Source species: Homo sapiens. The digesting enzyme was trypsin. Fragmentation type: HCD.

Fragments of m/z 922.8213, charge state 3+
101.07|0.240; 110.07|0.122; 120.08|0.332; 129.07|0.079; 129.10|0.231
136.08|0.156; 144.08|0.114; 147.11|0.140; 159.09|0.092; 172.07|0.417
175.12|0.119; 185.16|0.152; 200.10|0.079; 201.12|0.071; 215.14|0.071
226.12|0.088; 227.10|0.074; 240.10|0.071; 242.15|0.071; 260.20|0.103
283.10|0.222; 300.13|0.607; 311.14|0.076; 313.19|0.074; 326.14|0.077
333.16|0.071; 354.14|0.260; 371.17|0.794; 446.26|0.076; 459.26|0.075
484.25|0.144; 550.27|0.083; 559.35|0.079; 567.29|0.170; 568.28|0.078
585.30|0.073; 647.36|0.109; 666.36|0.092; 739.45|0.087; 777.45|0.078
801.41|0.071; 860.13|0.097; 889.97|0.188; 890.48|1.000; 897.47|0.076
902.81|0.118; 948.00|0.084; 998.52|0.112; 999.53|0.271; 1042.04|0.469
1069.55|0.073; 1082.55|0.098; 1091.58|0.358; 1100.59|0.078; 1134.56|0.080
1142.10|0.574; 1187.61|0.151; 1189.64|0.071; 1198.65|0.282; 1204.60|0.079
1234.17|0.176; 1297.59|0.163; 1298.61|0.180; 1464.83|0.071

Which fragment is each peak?
147.11 -> y1, 260.20 -> y2, 446.26 -> y4, 559.35 -> y5, 777.45 -> y13++, 890.48 -> y15++, 948.00 -> y16++, 998.52 -> y17++, 1042.04 -> y18++, 1091.58 -> y19++, 1142.10 -> y20++, 1198.65 -> y21++, 1234.17 -> y22++, 172.07 -> b1, 300.13 -> b2, 371.17 -> b3, 484.25 -> b4, 585.30 -> b5, 129.10 -> y1-H2O, 1189.64 -> y21-H2O++, 283.10 -> b2-NH3, 354.14 -> b3-NH3, 567.29 -> b5-H2O, 666.36 -> b6-H2O, 144.08 -> a1, 200.10 -> int QA, 201.12 -> int TV, 215.14 -> int LT, 227.10 -> int PE, 242.15 -> int LQ, 101.07 -> immonium Q, 110.07 -> immonium H, 120.08 -> immonium F

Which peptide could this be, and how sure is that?
(carb)-QQALTVSTDPEHRFELALQLGELK
Match confidence: 0.99